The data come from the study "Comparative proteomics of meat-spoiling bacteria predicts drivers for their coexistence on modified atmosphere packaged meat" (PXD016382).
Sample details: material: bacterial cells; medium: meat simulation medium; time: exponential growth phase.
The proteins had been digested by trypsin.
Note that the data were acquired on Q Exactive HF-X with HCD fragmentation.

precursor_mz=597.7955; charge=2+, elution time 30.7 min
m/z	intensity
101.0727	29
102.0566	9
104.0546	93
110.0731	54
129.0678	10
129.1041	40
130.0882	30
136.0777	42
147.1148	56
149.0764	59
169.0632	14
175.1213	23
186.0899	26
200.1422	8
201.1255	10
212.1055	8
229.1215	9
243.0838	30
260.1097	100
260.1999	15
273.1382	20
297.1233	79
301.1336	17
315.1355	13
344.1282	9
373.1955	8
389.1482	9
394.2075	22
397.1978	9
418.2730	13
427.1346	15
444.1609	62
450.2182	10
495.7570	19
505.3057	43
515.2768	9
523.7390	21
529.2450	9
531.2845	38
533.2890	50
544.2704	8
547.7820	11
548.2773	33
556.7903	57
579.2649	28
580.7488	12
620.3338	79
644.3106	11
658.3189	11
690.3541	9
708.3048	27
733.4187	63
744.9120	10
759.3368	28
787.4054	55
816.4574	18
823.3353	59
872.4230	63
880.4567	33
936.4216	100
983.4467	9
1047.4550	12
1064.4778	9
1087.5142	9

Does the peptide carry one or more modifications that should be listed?
Yes, record oxidation on M4.

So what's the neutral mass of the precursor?
That works out to 1193.576 Da: (m/z − 1.00728) × 2.

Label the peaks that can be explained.
147.1148	y1 +K
260.1999	y2 +I
418.2730	y4 +GT
505.3057	y5 +S
620.3338	y6 +D
733.4187	y7 +L
880.4567	y8 +M(ox)
315.1355	b3 +EGQ
129.1041	y1-H2O
130.0882	y1-NH3
816.4574	y8-CH4SO
495.7570	y9-H2O++
169.0632	b2-H2O
297.1233	b3-H2O
444.1609	b4-H2O
102.0566	a1
101.0727	Q immonium
104.0546	M immonium

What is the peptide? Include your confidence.
1) EGQM(ox)LDSGTIK, probability 99%
Likely also present: MQLDEEM(ox)QR [z=2] - y1 175.1213, b2 260.1097, b3 373.1955, y3 450.2182, y4 579.2649, y5 708.3048, y6 823.3353, y7 936.4216, y8 1064.4778